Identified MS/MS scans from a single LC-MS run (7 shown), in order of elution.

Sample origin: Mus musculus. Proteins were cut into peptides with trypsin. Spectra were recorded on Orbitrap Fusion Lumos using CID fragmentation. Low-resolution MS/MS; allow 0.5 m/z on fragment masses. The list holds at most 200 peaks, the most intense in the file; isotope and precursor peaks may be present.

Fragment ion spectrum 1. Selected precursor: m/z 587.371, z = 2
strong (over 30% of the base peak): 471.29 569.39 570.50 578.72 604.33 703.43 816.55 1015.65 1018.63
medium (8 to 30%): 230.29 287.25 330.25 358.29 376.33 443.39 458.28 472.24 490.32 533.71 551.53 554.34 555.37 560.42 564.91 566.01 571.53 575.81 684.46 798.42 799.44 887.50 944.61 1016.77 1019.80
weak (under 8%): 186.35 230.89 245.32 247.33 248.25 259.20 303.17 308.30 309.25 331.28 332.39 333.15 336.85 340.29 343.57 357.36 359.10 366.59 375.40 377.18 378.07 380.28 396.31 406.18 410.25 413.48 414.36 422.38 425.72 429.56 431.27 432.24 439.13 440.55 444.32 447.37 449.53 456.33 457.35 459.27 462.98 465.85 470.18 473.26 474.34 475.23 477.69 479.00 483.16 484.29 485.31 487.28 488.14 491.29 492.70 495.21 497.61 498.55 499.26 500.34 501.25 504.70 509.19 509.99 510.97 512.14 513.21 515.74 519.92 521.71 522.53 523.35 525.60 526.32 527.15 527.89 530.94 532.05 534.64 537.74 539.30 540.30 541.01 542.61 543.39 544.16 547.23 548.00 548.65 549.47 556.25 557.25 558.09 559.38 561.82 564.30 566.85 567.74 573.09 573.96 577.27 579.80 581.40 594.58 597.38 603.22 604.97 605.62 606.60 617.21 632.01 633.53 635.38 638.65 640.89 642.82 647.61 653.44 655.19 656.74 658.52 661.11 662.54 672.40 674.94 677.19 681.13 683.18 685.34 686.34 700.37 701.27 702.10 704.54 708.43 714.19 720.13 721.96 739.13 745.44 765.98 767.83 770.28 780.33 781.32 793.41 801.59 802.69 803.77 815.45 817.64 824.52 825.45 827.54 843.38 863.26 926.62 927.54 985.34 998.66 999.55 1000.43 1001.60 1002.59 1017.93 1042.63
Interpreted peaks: 376.33 is y1; 490.32 is y2; 604.33 is y3; 703.43 is y4; 816.55 is y5; 887.50 is y6; 287.25 is b1; 358.29 is b2; 471.29 is b3; 684.46 is b5; 798.42 is b6; 799.44 is y5-NH3; 259.20 is a1; 330.25 is a2; 443.39 is a3; 578.72 is prec-H2O++; 359.10 is b2 13C; 377.18 is y1 13C; 472.24 is b3 13C; 491.29 is y2 13C; 685.34 is b5 13C; 704.54 is y4 13C; 817.64 is y5 13C
Best candidate: (tmt)-GALVNNK(tmt), confident, 99%
Molecular formula: C46[13C]8H94N12[15N]2O14 | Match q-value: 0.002 | Species: Mus musculus | Order not fixed by the main ion series: none

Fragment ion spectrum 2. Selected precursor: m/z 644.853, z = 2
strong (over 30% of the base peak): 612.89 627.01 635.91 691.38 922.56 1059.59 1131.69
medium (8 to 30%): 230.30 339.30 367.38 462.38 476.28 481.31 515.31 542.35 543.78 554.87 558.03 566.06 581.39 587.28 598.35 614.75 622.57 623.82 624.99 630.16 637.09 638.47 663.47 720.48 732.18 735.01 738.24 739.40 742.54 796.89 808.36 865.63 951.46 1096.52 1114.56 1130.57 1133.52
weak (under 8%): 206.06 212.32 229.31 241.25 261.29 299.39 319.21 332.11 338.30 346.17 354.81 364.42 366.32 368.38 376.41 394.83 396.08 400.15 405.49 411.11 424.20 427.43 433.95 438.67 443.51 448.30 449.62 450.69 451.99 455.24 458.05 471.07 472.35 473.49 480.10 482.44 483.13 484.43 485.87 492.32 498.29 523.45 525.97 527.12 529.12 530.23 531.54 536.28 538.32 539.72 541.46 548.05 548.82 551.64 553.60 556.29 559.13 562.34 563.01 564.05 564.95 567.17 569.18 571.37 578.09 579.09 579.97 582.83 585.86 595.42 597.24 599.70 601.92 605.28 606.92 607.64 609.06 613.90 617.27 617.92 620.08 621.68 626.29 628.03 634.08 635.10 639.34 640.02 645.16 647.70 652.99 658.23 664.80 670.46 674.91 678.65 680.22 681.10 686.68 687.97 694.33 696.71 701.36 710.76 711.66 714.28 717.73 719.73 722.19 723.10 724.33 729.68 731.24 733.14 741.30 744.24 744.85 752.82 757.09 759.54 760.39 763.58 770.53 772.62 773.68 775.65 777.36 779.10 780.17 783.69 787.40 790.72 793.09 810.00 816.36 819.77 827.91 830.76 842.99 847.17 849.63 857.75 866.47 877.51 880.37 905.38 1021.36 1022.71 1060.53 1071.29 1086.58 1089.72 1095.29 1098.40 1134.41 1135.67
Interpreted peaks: 338.30 is y2; 598.35 is y4; 808.36 is y6; 865.63 is y7; 922.56 is y8; 367.38 is b1; 424.20 is b2; 481.31 is b3; 691.38 is b5; 951.46 is b7; 1114.56 is b8; 558.03 is b8++; 581.39 is y4-NH3; 770.53 is b6-H2O; 1096.52 is b8-H2O; 339.30 is a1; 635.91 is prec-H2O++; 368.38 is b1 13C; 482.44 is b3 13C; 866.47 is y7 13C
Best candidate: (tmt)-HGGPLPYYR, confident, 98%
Molecular formula: C58[13C]4H90N15[15N]O14 | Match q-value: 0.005 | Order not fixed by the main ion series: P4-L5, P6-Y7

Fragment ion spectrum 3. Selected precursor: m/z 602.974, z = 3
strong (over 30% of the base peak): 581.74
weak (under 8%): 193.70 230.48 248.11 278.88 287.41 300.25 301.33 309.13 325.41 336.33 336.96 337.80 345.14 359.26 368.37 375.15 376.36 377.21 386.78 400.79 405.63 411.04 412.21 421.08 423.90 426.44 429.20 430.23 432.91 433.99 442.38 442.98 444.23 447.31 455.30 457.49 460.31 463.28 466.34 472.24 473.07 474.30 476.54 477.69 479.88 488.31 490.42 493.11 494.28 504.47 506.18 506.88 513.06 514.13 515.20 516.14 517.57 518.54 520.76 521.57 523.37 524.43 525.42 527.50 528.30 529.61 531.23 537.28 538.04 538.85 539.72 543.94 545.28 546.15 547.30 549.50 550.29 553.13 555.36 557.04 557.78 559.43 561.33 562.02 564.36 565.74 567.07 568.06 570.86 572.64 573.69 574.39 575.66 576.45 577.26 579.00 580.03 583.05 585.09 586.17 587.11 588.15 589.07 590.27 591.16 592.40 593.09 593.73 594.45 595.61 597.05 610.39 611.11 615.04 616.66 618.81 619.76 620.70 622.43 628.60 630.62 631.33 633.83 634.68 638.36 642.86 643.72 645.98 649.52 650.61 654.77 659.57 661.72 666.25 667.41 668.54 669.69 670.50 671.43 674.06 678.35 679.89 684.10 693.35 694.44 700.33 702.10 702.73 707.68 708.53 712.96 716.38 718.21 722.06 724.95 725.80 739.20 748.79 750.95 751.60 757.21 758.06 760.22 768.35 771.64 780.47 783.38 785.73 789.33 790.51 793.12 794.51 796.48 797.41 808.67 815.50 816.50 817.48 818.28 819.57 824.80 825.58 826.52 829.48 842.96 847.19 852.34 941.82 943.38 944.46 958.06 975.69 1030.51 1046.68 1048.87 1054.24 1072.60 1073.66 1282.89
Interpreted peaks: 667.41 is y4; 1072.60 is y7; 368.37 is b4++; 570.86 is b7++; 597.05 is prec-H2O+++; 668.54 is y4 13C; 1073.66 is y7 13C
Best candidate: (tmt)-RM(ox)SDEFEGSFK(tmt), probable, 90%
Molecular formula: C73[13C]8H125N17[15N]2O25S | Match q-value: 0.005 | Species: Mus musculus | Order not fixed by the main ion series: R1-D4, E5-E7, G8-K11

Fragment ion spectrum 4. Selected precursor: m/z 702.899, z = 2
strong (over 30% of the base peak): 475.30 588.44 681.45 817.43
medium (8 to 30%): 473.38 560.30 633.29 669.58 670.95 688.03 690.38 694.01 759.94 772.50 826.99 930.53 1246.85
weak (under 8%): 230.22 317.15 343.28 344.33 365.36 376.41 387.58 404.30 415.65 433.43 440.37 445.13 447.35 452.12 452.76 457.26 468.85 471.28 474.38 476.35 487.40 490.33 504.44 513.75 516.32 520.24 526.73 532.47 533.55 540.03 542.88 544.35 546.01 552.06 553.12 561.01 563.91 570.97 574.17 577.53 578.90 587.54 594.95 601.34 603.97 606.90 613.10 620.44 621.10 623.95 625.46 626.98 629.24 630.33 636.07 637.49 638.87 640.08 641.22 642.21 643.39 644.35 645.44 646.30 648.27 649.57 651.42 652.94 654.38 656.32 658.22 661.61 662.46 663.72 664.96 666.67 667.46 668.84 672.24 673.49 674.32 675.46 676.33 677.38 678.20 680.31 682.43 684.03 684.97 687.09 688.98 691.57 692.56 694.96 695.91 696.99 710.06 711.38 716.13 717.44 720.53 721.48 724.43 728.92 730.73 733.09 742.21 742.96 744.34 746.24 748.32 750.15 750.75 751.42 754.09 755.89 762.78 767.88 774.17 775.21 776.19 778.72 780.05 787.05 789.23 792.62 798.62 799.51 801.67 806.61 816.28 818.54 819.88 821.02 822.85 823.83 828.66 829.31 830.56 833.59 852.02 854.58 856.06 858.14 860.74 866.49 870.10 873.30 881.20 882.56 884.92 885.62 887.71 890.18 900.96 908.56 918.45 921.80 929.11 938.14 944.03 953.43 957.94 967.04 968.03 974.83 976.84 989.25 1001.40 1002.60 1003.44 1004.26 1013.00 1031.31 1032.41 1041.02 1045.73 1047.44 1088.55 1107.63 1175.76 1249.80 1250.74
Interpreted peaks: 433.43 is y2; 633.29 is y4; 817.43 is y6; 930.53 is y7; 1088.55 is y9; 317.15 is b1; 404.30 is b2; 475.30 is b3; 588.44 is b4; 772.50 is b6; 799.51 is y6-H2O; 457.26 is b3-H2O; 447.35 is a3; 560.30 is a4; 694.01 is prec-H2O++; 476.35 is b3 13C; 818.54 is y6 13C
Best candidate: [+229.1629]-SSAIPSPCGK[+229.1629], probable, 90%
Species: Mus musculus

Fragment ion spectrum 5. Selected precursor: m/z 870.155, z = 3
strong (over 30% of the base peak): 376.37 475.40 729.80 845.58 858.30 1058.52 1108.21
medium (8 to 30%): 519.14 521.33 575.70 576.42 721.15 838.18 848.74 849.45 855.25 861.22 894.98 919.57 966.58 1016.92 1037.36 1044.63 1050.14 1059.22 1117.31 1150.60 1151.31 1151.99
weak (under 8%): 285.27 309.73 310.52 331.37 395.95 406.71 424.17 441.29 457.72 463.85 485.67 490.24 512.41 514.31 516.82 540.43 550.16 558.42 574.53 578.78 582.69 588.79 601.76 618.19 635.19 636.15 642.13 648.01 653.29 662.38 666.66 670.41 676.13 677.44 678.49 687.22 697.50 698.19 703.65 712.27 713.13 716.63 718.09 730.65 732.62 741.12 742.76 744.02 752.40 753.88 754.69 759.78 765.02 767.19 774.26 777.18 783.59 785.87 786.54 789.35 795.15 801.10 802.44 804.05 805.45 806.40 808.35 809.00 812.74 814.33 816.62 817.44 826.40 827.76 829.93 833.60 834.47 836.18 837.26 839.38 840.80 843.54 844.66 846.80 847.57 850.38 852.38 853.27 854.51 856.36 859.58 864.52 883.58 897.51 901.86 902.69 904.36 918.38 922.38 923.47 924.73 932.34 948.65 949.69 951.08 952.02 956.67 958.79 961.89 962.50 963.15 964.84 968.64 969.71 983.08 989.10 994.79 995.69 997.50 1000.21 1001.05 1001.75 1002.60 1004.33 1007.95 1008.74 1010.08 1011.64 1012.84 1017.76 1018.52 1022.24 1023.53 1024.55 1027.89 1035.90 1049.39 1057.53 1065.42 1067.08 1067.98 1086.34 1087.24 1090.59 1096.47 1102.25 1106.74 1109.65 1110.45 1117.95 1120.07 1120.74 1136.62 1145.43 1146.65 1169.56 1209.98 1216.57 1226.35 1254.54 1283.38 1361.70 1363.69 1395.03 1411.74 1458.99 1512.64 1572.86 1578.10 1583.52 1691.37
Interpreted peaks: 376.37 is y1; 475.40 is y2; 576.42 is y3; 677.44 is y4; 919.57 is y6; 1146.65 is y8; 729.80 is y11++; 786.54 is y12++; 1044.63 is y17++; 521.33 is b3; 1150.60 is b9; 1361.70 is b11; 845.58 is b14++; 966.58 is b16++; 1016.92 is b17++; 1117.31 is b19++; 558.42 is y3-H2O; 721.15 is y11-H2O++; 1058.52 is b18-H2O++; 1108.21 is b19-H2O++; 678.49 is y4 13C
Best candidate: [+229.1629]-TSCPPPPQIPNTQVIETTVK[+229.1629], probable, 90%
Species: Mus musculus

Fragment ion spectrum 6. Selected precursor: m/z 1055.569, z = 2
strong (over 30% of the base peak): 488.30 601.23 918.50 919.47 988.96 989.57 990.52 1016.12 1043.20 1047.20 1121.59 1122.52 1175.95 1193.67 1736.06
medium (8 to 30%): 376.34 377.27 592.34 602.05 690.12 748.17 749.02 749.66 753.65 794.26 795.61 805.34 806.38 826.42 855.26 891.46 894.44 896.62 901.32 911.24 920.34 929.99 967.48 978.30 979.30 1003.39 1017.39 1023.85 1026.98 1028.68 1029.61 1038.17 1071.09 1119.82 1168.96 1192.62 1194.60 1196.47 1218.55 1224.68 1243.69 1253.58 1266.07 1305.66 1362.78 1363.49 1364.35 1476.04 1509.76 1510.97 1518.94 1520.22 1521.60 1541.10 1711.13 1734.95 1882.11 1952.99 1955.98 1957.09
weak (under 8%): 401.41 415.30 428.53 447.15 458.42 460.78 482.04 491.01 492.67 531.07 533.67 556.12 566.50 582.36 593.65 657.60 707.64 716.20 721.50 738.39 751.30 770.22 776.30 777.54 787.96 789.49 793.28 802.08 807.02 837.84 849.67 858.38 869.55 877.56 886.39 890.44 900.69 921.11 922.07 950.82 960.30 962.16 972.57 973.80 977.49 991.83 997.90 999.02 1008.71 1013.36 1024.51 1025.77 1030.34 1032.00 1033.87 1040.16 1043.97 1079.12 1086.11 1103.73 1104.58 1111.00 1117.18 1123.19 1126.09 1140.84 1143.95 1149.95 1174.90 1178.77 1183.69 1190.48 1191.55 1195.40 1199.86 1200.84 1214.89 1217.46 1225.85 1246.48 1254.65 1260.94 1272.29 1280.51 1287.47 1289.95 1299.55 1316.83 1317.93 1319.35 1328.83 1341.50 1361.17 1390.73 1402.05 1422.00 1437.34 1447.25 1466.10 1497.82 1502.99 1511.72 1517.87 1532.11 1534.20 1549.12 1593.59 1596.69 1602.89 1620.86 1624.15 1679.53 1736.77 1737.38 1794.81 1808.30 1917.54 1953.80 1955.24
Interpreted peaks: 376.34 is y1; 592.34 is y3; 1024.51 is y7; 1121.59 is y8; 1192.62 is y9; 1305.66 is y10; 1362.78 is y11; 1509.76 is y12; 488.30 is b3; 601.23 is b4; 805.34 is b6; 918.50 is b7; 989.57 is b8; 1316.83 is b11; 1518.94 is b13; 1734.95 is b15; 972.57 is b8-NH3; 1602.89 is b14-NH3; 890.44 is a7; 602.05 is b4 13C; 919.47 is b7 13C
Best candidate: (tmt)-GNSIFGLAPMVSDTDK(tmt), confident, 99%
Molecular formula: C87[13C]8H154N20[15N]2O29S | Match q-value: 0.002 | Order not fixed by the main ion series: G1-S3, M10-V11, S12-D13, T14-D15

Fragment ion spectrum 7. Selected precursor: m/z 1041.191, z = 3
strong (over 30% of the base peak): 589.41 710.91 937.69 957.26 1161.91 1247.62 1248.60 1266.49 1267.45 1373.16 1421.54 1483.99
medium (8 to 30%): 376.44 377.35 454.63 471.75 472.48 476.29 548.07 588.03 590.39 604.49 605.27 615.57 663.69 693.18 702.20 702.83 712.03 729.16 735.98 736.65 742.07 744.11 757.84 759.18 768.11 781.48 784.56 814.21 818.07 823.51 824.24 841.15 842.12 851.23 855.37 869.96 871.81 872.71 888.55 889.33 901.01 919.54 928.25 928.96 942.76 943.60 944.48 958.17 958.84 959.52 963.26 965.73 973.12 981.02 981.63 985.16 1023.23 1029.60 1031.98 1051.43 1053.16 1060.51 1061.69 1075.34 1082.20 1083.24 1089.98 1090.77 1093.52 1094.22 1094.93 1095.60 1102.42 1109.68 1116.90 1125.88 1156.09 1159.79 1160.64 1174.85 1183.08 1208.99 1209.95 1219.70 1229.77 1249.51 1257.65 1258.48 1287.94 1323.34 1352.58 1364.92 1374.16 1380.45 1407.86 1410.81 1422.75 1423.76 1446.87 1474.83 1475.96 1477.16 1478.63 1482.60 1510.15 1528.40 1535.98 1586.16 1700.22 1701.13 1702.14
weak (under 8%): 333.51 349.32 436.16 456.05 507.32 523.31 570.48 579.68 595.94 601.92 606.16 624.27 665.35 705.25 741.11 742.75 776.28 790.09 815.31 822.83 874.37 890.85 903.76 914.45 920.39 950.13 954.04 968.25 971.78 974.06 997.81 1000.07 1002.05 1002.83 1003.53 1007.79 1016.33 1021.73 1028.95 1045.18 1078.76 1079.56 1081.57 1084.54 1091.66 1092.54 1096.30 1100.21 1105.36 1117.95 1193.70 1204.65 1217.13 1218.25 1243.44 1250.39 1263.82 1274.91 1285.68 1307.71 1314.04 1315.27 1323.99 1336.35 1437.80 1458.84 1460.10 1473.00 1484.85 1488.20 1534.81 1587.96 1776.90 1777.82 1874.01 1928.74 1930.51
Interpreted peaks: 376.44 is y1; 959.52 is y6; 889.33 is y13++; 937.69 is y14++; 981.63 is y15++; 1183.08 is y19++; 1267.45 is y21++; 1373.16 is y23++; 377.35 is b1; 476.29 is b2; 589.41 is b3; 1160.64 is b9; 1247.62 is b10; 1229.77 is b10-H2O; 349.32 is a1; 590.39 is b3 13C
Best candidate: [+229.1629]-FVLPANAFASPLQNPDNHCFCTEK[+229.1629], probable, 90%
Species: Mus musculus